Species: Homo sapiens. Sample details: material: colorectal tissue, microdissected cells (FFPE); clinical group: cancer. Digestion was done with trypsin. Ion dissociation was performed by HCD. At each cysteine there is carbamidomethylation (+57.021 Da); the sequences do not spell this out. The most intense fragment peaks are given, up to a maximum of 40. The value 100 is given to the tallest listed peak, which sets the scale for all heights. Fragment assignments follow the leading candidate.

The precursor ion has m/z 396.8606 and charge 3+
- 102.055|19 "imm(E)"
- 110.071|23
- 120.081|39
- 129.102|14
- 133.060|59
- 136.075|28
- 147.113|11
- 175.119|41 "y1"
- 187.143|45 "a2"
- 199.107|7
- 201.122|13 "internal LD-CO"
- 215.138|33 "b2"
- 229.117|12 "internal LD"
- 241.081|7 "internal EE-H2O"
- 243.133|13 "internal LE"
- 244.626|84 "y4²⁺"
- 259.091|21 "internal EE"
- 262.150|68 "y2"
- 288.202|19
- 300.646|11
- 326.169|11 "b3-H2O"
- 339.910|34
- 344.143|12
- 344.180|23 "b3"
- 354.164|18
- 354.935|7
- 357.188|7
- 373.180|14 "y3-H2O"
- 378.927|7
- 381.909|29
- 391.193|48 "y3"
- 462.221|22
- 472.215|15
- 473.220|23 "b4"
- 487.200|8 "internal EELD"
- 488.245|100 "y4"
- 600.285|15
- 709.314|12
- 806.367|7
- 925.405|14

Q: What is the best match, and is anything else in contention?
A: TLEELDPESR - 99%

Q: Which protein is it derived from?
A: Large ribosomal subunit protein mL54 (MRPL54, Q6P161), residues 106 to 115.

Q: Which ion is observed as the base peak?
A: The ion y4 accounts for m/z 488.245: the last 4 residues (PESR), charge 1+.

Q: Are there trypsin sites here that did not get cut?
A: No site was missed.

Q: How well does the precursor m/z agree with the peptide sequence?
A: The theoretical value, m/z 396.8629, yields a relative error of -5.9 ppm.